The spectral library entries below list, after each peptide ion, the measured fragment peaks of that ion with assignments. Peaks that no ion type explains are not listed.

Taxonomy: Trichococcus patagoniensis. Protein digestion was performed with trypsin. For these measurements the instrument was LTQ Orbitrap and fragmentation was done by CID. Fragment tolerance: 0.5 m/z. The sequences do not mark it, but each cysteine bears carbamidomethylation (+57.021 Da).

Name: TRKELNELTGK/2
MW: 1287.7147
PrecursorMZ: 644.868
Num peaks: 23
204.2 67 y2+
258.1 83 b2+
386.2 72 b3+
418.2 125 y4+
436.2 60 b7++
492.8 130 b8++
515.3 221 b4+
543.2 269 b9++
547.3 66 y5+
635.8 829 precursor-H2O++
742.4 107 b6+
774.3 177 y7+
854.4 60 b7-NH3+
871.3 487 b7+
967.3 50 b8-NH3+
984.4 999 b8+
985.3 186 b8+ isotope
1031.5 187 y9+
1067.5 359 b9-H2O+
1085.5 471 b9+
1086.4 61 b9+ isotope
1142.3 406 b10+
1143.3 58 b10+ isotope
Match confidence: confident, 99%

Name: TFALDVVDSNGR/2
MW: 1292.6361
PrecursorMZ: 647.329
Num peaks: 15
220.9 216 a2+
249.0 109 b2+
319.9 104 b3+
345.9 61 y3+
433.2 999 b4+ or y4+
529.9 263 b5-H2O+ or y5-H2O+
548.1 797 y5+ or b5+
638.0 321 precursor-H2O++
728.1 113 b7-H2O+ or y7-H2O+
746.2 540 y7+
861.1 634 y8+
862.2 106 y8+ isotope
974.5 118 y9+
1044.3 43 b10-H2O+
1045.3 355 y10+
Match confidence: confident, 99%

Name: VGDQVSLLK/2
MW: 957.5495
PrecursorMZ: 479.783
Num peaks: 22
147.2 64 y1+
157.0 68 b2+
260.2 90 y2+
272.1 101 b3+
373.2 60 y3+
400.2 78 b4+
401.6 173 y7++
460.2 443 y4+
470.6 173 precursor-H2O++
499.0 156 b5+
559.2 414 y5+
568.3 40 b6-H2O+
670.4 43 y6-NH3+
687.3 373 y6+
699.1 134 b7+
785.4 35 y7-NH3+
794.3 137 b8-H2O+
802.3 803 y7+
803.3 37 y7+ isotope
812.1 320 b8+
842.3 65 y8-NH3+
859.4 999 y8+
Match confidence: confident, 99%